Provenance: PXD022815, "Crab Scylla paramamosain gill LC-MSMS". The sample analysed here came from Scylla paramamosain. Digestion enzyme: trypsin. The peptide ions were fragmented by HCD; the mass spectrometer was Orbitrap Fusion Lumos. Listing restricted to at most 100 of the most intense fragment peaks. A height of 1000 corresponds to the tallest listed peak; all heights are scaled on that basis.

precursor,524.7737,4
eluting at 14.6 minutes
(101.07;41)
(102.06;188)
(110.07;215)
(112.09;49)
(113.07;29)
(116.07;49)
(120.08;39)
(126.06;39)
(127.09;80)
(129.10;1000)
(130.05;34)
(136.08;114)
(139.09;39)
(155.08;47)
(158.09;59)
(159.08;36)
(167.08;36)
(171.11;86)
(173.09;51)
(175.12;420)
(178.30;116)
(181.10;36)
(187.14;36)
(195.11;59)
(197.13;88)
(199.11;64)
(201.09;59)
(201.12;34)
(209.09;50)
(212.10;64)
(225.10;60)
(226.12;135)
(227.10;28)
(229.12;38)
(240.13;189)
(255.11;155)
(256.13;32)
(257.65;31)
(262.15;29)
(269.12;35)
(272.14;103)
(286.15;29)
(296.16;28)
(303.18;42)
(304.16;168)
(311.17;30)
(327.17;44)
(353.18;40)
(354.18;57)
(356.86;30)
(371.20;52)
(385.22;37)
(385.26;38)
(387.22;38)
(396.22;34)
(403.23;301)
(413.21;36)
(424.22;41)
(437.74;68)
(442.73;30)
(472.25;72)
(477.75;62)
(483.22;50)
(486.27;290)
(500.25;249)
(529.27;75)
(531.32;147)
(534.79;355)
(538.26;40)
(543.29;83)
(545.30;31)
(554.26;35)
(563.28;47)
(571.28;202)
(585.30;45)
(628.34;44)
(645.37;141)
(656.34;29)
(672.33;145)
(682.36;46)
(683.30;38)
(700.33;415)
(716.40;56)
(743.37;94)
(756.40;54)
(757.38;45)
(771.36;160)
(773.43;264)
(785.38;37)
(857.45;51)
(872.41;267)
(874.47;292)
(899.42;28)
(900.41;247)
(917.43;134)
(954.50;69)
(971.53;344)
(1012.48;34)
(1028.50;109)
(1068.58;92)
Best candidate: DRVEAEAEKPPTGANKVER
Certainty: 99%
Modifications: none
Chemical formula: C87H146N28O32
Matched intensity: 68%
Protein: protein-glutamine gamma-glutamyltransferase (O3P69_015979, A0AAW0T978)
Protein's organism: Scylla paramamosain
Neutral mass: 2095.066 Da
Order not fixed by the main ion series: D1-R2
Labelled peaks: 175.12 y1+; 304.16 y2+; 403.23 y3+; 531.32 y4+; 645.37 y5+; 716.40 y6+; 773.43 y7+; 387.22 y7++; 874.47 y8+; 437.74 y8++; 971.53 y9+; 486.27 y9++; 1068.58 y10+; 534.79 y10++; 356.86 y10+++; 272.14 b2+; 371.20 b3+; 500.25 b4+; 571.28 b5+; 700.33 b6+; 771.36 b7+; 900.41 b8+; 1028.50 b9+; 563.28 b10++; 158.09 y1-NH3+; 286.15 y2-H2O+; 385.22 y3-H2O+; 257.65 y4-NH3++; 628.34 y5-NH3+; 756.40 y7-NH3+; 857.45 y8-NH3+; 954.50 y9-NH3+; 477.75 y9-NH3++; 255.11 b2-NH3+; 354.18 b3-NH3+; 483.22 b4-NH3+; 554.26 b5-NH3+; 683.30 b6-NH3+; 472.25 a4+; 543.29 a5+; 672.33 a6+; 743.37 a7+; 872.41 a8+; 159.08 internal TG; 171.11 internal PT-CO; 173.09 internal EA-CO; 181.10 internal PT-H2O; 195.11 internal PP; 199.11 internal PT; 201.09 internal EA; 201.12 internal VE-CO; 229.12 internal VE; 256.13 internal PTG; 296.16 internal PPT; 327.17 internal PTGA; 353.18 internal PPTG; 424.22 internal PPTGA; 538.26 internal PPTGAN; 102.06 imm. E; 112.09 imm. R-NH3